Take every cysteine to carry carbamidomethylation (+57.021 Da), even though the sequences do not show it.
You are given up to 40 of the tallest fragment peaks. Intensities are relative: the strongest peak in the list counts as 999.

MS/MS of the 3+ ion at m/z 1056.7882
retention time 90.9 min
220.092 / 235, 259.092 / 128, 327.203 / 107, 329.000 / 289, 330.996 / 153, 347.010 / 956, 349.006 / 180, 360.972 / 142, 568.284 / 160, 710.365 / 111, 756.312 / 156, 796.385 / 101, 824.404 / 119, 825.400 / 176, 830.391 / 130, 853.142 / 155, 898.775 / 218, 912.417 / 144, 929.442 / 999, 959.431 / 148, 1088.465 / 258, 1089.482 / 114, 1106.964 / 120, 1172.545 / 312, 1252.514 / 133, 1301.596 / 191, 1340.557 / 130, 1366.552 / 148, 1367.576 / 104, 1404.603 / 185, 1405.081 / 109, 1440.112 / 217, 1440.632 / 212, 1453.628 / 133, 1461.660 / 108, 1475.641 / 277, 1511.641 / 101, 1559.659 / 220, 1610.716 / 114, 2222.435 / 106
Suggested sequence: APTKESSEEEYDSGVEEEGWPRQADAANS, probability 0.90
Formula: C131H194N36O56 | Monoisotopic mass: 3167.3439 Da | Intensity explained: 38% | Bond coverage: 9 of 28
Assignments: y2 (220.092), y9 (929.442), y11 (1172.545), y12 (1301.596), y14 (1559.659), b8 (830.391), b9 (959.431), b10 (1088.465), b12 (1366.552), y9-NH3 (912.417), int. PTK (327.203), int. PRQAD (568.284)

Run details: The study's record names Homo sapiens and Mus musculus. Protease: trypsin. MS instrument: Q Exactive.